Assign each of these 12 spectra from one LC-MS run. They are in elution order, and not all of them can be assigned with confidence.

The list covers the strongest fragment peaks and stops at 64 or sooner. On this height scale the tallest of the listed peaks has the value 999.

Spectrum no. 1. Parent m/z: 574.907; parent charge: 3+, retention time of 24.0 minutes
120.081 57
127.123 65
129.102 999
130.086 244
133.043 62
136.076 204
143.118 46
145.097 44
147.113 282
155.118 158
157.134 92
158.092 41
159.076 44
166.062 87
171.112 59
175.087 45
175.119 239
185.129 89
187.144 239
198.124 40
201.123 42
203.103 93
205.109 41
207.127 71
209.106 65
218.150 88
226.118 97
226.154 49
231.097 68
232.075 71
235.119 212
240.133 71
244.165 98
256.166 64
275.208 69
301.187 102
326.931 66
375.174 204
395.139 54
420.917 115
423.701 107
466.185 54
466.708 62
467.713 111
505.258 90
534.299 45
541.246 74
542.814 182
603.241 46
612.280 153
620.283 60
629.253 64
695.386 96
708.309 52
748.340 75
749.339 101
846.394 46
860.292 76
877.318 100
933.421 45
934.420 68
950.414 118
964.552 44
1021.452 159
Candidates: {"(+26)-KC(cam)C(cam)ATDDPHAC(cam)YAK": "fairly confident"}
Ion assignments: a1+ at 127.123, y1-H2O+ at 129.102, y1-NH3+ at 130.086, imm C(cam) at 133.043, imm Y at 136.076, y1+ at 147.113, b1+ at 155.118, y2-NH3+ at 201.123, y2+ at 218.150, y6++ at 375.174, internal AC(cam)Y at 395.139, y7++ at 423.701, internal PHAC(cam) at 466.185, y4+ at 541.246, y5+ at 612.280, b5-H2O+ at 629.253, y6+ at 749.339, y7+ at 846.394, b7-NH3+ at 860.292, b7+ at 877.318

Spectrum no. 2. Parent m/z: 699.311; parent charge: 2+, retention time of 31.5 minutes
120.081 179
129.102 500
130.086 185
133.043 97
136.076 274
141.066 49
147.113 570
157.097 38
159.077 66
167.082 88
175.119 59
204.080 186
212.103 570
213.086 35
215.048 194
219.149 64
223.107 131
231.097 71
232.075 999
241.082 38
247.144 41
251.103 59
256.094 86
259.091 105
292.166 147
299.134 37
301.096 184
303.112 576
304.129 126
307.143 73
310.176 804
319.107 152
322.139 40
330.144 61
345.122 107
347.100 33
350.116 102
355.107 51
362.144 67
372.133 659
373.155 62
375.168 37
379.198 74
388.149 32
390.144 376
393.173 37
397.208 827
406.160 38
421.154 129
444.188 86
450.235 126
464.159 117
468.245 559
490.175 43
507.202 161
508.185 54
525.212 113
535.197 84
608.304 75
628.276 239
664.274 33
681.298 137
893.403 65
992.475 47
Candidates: {"EEFVEDKDVC(cam)K": "doubtful"}
Ion assignments: imm F at 120.081, y1-H2O+ at 129.102, y1-NH3+ at 130.086, imm C(cam) at 133.043, y1+ at 147.113, a2+ at 231.097, b2-H2O+ at 241.082, b2+ at 259.091, y2+ at 307.143, b3-H2O+ at 388.149, b3+ at 406.160, y7+ at 893.403, y8+ at 992.475

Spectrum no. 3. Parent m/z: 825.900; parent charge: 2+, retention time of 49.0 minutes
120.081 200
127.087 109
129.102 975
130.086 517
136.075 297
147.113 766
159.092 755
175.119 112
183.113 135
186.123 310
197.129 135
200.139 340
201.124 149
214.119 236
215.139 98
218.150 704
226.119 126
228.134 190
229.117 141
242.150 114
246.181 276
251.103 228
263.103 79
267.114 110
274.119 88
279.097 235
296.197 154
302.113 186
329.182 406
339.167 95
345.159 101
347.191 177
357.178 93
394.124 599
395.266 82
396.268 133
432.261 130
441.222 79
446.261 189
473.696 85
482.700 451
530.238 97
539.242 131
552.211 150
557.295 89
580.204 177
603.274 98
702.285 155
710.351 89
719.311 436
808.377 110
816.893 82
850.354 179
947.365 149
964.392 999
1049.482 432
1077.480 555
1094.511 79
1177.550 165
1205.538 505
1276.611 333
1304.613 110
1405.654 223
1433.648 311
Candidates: {"(ac)-QNRYDMNIQVEAK": "fairly confident"}
Ion assignments: y1-H2O+ at 129.102, y1-NH3+ at 130.086, imm Y at 136.075, y1+ at 147.113, y2-H2O+ at 200.139, y2-NH3+ at 201.124, y2+ at 218.150, internal NI at 228.134, internal VE at 229.117, internal IQ at 242.150, internal YD-CO at 251.103, internal YD at 279.097, y3-H2O+ at 329.182, internal QVE-H2O at 339.167, y3+ at 347.191, internal QVE at 357.178, b3+ at 441.222, y4+ at 446.261, b7-H2O++ at 473.696, b7++ at 482.700, b8-H2O++ at 530.238, b8++ at 539.242, y5-NH3+ at 557.295, b9++ at 603.274, b5-NH3+ at 702.285, b5+ at 719.311, prec-H2O++ at 816.893, b6+ at 850.354, b7-NH3+ at 947.365, b7+ at 964.392, a8+ at 1049.482, b8+ at 1077.480, a9+ at 1177.550, b9+ at 1205.538, a10+ at 1276.611, b10+ at 1304.613, a11+ at 1405.654, b11+ at 1433.648

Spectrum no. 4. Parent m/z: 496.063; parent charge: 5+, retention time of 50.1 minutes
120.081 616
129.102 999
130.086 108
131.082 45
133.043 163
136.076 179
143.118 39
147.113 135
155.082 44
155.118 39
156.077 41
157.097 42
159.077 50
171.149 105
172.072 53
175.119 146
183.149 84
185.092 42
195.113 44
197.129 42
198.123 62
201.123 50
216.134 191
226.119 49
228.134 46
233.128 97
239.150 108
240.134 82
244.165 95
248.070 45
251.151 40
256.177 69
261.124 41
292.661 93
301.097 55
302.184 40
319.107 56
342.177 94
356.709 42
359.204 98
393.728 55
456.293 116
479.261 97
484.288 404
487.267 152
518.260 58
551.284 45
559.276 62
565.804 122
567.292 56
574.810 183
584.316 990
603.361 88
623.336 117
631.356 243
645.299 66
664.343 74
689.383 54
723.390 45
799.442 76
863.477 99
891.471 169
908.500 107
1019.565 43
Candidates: {"VRVEFPYKEPLC(cam)SASKPGAPSR isolated at M+1": "confident"}
Ion assignments: b2-NH3++ at 120.081, internal SA-CO at 131.082, imm C(cam) at 133.043, imm Y at 136.076, internal PG at 155.082, internal PS-CO at 157.097, internal SA at 159.077, y1+ at 175.119, internal PS at 185.092, internal SK-H2O at 198.123, internal SK at 216.134, internal PGA at 226.119, internal PY-CO at 233.128, b2-NH3+ at 239.150, internal C(cam)S at 248.070, b2+ at 256.177, internal PY at 261.124, y6++ at 292.661, internal C(cam)SA-H2O at 301.097, internal C(cam)SA at 319.107, y3-NH3+ at 342.177, y7++ at 356.709, y3+ at 359.204, a4+ at 456.293, y10++ at 479.261, b4+ at 484.288, y5+ at 487.267, internal PYKE at 518.260, y11++ at 559.276, b9-H2O++ at 565.804, y6-NH3+ at 567.292, b9++ at 574.810, y6+ at 584.316, a5+ at 603.361, b10++ at 623.336, b5+ at 631.356, y13++ at 664.343, y8+ at 799.442, a7+ at 863.477, b7+ at 891.471, b8+ at 1019.565

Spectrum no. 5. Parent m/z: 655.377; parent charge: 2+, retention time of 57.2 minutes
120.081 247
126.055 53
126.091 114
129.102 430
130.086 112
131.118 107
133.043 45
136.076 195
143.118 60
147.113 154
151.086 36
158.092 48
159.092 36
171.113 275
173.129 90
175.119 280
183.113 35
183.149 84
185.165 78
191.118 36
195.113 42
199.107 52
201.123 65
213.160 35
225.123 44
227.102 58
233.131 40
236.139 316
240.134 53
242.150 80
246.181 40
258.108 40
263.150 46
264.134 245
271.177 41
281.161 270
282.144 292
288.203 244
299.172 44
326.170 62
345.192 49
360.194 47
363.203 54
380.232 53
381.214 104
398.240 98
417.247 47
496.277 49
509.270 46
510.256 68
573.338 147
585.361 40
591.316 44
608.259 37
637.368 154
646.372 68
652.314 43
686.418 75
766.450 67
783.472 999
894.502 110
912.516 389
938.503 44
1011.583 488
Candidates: {"(ac)-QKVEPLGVELR": "leaning", "QK(ac)VEPLGVELR": "doubtful"}
The doubt is over which residue is modified.
Ion assignments (top candidate): internal LG-CO at 143.118, y1-NH3+ at 158.092, internal LG at 171.113, y1+ at 175.119, internal EP-CO at 199.107, internal EP at 227.102, a2+ at 271.177, b2-H2O+ at 281.161, b2-NH3+ at 282.144, y2+ at 288.203, b2+ at 299.172, internal VEP at 326.170, b3-H2O+ at 380.232, b3-NH3+ at 381.214, b3+ at 398.240, y3+ at 417.247, internal PLGVE at 496.277, b4-H2O+ at 509.270, b4-NH3+ at 510.256, y5+ at 573.338, prec-H2O++ at 646.372, y6+ at 686.418, y7-NH3+ at 766.450, y7+ at 783.472, y8-H2O+ at 894.502, y8+ at 912.516, y9+ at 1011.583

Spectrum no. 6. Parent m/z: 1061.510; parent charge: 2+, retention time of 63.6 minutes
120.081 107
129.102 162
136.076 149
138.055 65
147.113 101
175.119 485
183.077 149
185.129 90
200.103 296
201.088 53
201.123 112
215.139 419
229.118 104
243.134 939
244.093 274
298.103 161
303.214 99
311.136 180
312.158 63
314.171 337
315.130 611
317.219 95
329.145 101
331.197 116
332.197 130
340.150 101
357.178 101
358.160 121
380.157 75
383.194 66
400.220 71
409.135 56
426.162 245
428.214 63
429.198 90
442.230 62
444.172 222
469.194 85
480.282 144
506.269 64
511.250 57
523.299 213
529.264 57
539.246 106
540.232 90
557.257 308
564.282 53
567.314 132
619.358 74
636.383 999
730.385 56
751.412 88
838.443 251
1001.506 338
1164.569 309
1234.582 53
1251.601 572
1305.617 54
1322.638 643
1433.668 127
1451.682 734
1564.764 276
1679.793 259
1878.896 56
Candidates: {"IEAQDIEASYYSDLGYKR isolated at M+1": "confident"}
Ion assignments: imm Y at 136.076, y1+ at 175.119, internal EA-H2O at 183.077, internal AQ at 200.103, internal EA at 201.088, internal DI-CO at 201.123, a2+ at 215.139, internal DI at 229.118, b2+ at 243.134, internal QD at 244.093, y2+ at 303.214, internal EAQ-H2O at 311.136, b3+ at 314.171, internal AQD at 315.130, internal EAQ at 329.145, internal DIE-H2O at 340.150, internal QDI at 357.178, internal DIE at 358.160, internal AQDI at 428.214, internal DIEA at 429.198, b4+ at 442.230, internal EAQD at 444.172, y4-NH3+ at 506.269, y4+ at 523.299, a5+ at 529.264, b5-H2O+ at 539.246, b5-NH3+ at 540.232, b5+ at 557.257, y5-NH3+ at 619.358, y5+ at 636.383, y6+ at 751.412, y7+ at 838.443, y8+ at 1001.506, y9+ at 1164.569, y10-NH3+ at 1234.582, y10+ at 1251.601, y11-NH3+ at 1305.617, y11+ at 1322.638, y12-H2O+ at 1433.668, y12+ at 1451.682, y13+ at 1564.764, y14+ at 1679.793, y16+ at 1878.896

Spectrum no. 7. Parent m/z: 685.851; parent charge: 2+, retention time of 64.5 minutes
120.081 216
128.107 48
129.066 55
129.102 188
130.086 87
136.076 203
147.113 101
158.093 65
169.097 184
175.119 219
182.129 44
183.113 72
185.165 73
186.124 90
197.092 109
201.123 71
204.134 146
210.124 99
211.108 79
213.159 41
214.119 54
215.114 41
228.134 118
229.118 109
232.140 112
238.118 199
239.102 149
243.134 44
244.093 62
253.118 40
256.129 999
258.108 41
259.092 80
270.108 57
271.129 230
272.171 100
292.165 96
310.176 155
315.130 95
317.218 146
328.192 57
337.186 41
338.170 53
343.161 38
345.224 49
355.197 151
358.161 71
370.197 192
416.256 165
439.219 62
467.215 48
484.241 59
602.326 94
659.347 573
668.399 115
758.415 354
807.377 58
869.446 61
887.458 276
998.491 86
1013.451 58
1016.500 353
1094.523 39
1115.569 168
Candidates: {"(ac)-VNVEEVGGEALGR": "tentative"}
Ion assignments: y1-NH3+ at 158.093, y1+ at 175.119, internal NV-CO at 186.124, internal VE-CO at 201.123, internal VE-H2O at 211.108, internal NV at 214.119, y2-NH3+ at 215.114, a2+ at 228.134, internal VE at 229.118, y2+ at 232.140, b2-H2O+ at 238.118, b2-NH3+ at 239.102, internal GGE at 244.093, b2+ at 256.129, internal GEA at 258.108, internal EE at 259.092, internal GGEA at 315.130, b3-H2O+ at 337.186, b3-NH3+ at 338.170, internal NVE at 343.161, y3+ at 345.224, b3+ at 355.197, internal VEE at 358.161, b4-NH3+ at 467.215, b4+ at 484.241, y6+ at 602.326, y7+ at 659.347, y8+ at 758.415, y9-H2O+ at 869.446, y9+ at 887.458, y10-H2O+ at 998.491, y10+ at 1016.500, y11+ at 1115.569

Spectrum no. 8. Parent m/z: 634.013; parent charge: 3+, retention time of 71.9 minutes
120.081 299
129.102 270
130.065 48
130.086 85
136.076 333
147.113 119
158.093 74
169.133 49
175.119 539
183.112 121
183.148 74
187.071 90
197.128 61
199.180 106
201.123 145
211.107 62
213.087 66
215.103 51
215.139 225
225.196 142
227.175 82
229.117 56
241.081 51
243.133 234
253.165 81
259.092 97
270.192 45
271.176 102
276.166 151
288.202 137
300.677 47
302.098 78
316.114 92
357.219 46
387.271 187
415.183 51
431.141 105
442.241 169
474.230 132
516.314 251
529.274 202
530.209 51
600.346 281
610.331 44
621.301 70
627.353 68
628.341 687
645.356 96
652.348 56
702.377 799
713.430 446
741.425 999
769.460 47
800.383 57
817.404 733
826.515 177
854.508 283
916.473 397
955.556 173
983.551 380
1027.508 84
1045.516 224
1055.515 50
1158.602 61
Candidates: {"IRGDSVLLEVDGEEVLR isolated at M+1": "confident"}
Ion assignments: y1-NH3+ at 158.093, y1+ at 175.119, internal GE at 187.071, internal LL-CO at 199.180, internal EV-CO at 201.123, internal EV-H2O at 211.107, internal VD at 215.103, internal LE-CO at 215.139, internal LL at 227.175, internal EV at 229.117, internal EE-H2O at 241.081, internal LE at 243.133, b2-NH3+ at 253.165, internal EE at 259.092, b2+ at 270.192, y2-NH3+ at 271.176, y2+ at 288.202, internal DGE at 302.098, internal GEE at 316.114, y3+ at 387.271, internal GEEV at 415.183, internal DGEE at 431.141, b4+ at 442.241, y4+ at 516.314, b5+ at 529.274, a6+ at 600.346, b6-H2O+ at 610.331, b6+ at 628.341, y5+ at 645.356, y6+ at 702.377, a7+ at 713.430, b7+ at 741.425, y7-NH3+ at 800.383, y7+ at 817.404, a8+ at 826.515, b8+ at 854.508, y8+ at 916.473, a9+ at 955.556, b9+ at 983.551, y9-H2O+ at 1027.508, y9+ at 1045.516, y10+ at 1158.602

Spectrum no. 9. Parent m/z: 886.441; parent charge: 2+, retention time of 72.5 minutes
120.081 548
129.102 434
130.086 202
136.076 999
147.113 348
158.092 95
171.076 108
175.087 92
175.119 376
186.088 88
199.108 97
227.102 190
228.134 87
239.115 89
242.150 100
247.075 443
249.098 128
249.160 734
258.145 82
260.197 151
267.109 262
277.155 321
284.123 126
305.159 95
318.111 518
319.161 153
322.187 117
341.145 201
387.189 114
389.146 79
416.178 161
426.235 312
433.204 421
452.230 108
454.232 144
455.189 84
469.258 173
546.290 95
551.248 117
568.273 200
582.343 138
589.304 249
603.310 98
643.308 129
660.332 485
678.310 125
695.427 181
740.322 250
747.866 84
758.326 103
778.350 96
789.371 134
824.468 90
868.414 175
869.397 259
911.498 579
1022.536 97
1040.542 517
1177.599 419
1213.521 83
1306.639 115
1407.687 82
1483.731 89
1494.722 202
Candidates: {"YLSTEHESELLFFR isolated at M+1": "confident"}
Ion assignments: imm F at 120.081, imm Y at 136.076, y1-NH3+ at 158.092, y1+ at 175.119, internal EH-CO at 239.115, internal EH-H2O at 249.098, a2+ at 249.160, internal EH at 267.109, b2+ at 277.155, y2-NH3+ at 305.159, y2+ at 322.187, y3-NH3+ at 452.230, internal STEH at 455.189, y3+ at 469.258, y4+ at 582.343, y9++ at 589.304, y5+ at 695.427, y12++ at 747.866, y6+ at 824.468, y7+ at 911.498, y8-H2O+ at 1022.536, y8+ at 1040.542, y9+ at 1177.599, y10+ at 1306.639, y11+ at 1407.687, y12+ at 1494.722

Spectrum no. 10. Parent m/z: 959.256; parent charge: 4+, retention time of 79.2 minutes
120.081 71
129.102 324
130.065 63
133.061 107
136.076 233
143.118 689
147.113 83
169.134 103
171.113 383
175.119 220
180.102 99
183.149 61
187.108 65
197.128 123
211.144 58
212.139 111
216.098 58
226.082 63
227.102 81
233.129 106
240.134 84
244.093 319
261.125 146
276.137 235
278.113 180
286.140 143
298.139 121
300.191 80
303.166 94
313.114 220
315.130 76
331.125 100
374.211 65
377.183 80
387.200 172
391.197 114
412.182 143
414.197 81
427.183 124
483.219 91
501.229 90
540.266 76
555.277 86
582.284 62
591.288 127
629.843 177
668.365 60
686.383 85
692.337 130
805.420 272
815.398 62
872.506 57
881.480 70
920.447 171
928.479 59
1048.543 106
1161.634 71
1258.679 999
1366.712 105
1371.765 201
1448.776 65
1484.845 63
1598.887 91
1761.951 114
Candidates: {"AVDQSVLLM(ox)KPEAELSSSAVYNLLPLKDLTGFPDR isolated at M+1": "confident"}
Ion assignments: imm F at 120.081, imm Y at 136.076, a2+ at 143.118, b2+ at 171.113, y1+ at 175.119, internal LP-CO at 183.149, internal SV at 187.108, internal LP at 211.144, internal QS at 216.098, internal PE at 227.102, internal DQ at 244.093, internal LM(ox) at 261.125, internal M(ox)K at 276.137, internal YN at 278.113, b3+ at 286.140, internal PEA at 298.139, internal SVL at 300.191, internal DQS-H2O at 313.114, internal DQS at 331.125, internal LLM(ox) at 374.211, internal VYN at 377.183, y3+ at 387.200, internal YNL at 391.197, b4+ at 414.197, internal PEAE at 427.183, b5-H2O+ at 483.219, b5+ at 501.229, internal PEAEL at 540.266, b6-H2O+ at 582.284, y5+ at 591.288, y11++ at 629.843, y12++ at 686.383, y6+ at 692.337, y7+ at 805.420, y15++ at 881.480, y8+ at 920.447, y9+ at 1048.543, y10+ at 1161.634, y11+ at 1258.679, y25++ at 1366.712, y12+ at 1371.765, b27-NH3++ at 1448.776, y13+ at 1484.845, y14+ at 1598.887, y15+ at 1761.951

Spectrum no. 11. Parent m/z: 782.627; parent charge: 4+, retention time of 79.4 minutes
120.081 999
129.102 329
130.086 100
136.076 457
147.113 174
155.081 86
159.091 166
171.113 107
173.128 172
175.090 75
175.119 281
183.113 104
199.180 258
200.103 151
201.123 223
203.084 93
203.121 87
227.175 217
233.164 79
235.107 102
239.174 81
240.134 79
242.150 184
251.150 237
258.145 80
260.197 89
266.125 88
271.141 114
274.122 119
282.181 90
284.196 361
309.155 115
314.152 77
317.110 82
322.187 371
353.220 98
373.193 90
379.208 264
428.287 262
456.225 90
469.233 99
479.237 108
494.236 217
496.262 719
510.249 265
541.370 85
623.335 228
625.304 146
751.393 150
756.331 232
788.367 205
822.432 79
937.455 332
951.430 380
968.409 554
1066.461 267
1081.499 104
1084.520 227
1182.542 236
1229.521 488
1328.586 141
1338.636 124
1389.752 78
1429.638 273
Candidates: {"IHQMLQADFLQAAMVTVYDYYEPSHR isolated at M+1": "confident"}
Ion assignments: imm F at 120.081, imm Y at 136.076, internal VT-CO at 173.128, internal AM-CO at 175.090, y1+ at 175.119, internal VT-H2O at 183.113, internal QA at 200.103, internal VT at 201.123, internal AM at 203.084, internal LQ at 242.150, b2+ at 251.150, internal HQ at 266.125, internal QAA at 271.141, internal AAM at 274.122, internal QML at 373.193, b3+ at 379.208, b8++ at 469.233, y4-NH3+ at 479.237, y4+ at 496.262, b4+ at 510.249, b5+ at 623.335, y5+ at 625.304, b6+ at 751.393, y6+ at 788.367, b7+ at 822.432, b8+ at 937.455, y7+ at 951.430, y8+ at 1066.461, b9+ at 1084.520, y9+ at 1229.521, y10+ at 1328.586, y11+ at 1429.638

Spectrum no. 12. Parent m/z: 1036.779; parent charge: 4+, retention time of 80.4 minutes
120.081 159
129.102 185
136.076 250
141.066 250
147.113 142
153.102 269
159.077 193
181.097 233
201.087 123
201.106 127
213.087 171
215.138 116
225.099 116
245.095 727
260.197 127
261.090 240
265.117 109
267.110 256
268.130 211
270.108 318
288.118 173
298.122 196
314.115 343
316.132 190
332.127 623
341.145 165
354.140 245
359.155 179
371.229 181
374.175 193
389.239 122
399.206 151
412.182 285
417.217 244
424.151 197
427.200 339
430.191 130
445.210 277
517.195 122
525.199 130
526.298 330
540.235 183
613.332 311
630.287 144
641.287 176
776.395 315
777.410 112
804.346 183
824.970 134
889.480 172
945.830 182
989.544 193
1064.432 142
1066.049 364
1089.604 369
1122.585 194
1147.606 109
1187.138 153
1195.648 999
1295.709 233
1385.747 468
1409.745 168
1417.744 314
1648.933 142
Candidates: {"GTEAAGATYMEIIPM(ox)SLPDSITLDRPFLFVIYSHEIK isolated at M+2": "leaning", "GTEAAGATYM(ox)EIIPMSLPDSITLDRPFLFVIYSHEIK isolated at M+2": "doubtful"}
The doubt is over which residue is modified.
Ion assignments (top candidate): imm F at 120.081, y1-H2O+ at 129.102, imm Y at 136.076, b2-H2O+ at 141.066, y1+ at 147.113, b2+ at 159.077, internal EA at 201.087, internal PD at 213.087, internal IT at 215.138, internal SH at 225.099, internal PM(ox) at 245.095, y2+ at 260.197, internal ME at 261.090, internal TY at 265.117, internal HE at 267.110, b3-H2O+ at 270.108, b3+ at 288.118, internal PM(ox)S-H2O at 314.115, internal PM(ox)S at 332.127, b4-H2O+ at 341.145, internal SHE at 354.140, b4+ at 359.155, y3-H2O+ at 371.229, internal MEI at 374.175, y3+ at 389.239, b5-H2O+ at 412.182, internal YME at 424.151, b5+ at 430.191, internal IPM(ox)S at 445.210, internal TYME at 525.199, y4+ at 526.298, b7-H2O+ at 540.235, y5+ at 613.332, b8-H2O+ at 641.287, y6+ at 776.395, b9-H2O+ at 804.346, y13++ at 824.970, y7+ at 889.480, y16++ at 989.544, b11-H2O+ at 1064.432, y18++ at 1089.604, y20-NH3++ at 1187.138, y20++ at 1195.648, y22++ at 1295.709, y24-CH4SO++ at 1385.747, y24++ at 1417.744, y13+ at 1648.933

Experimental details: Digestion protease: trypsin. Run on Q Exactive.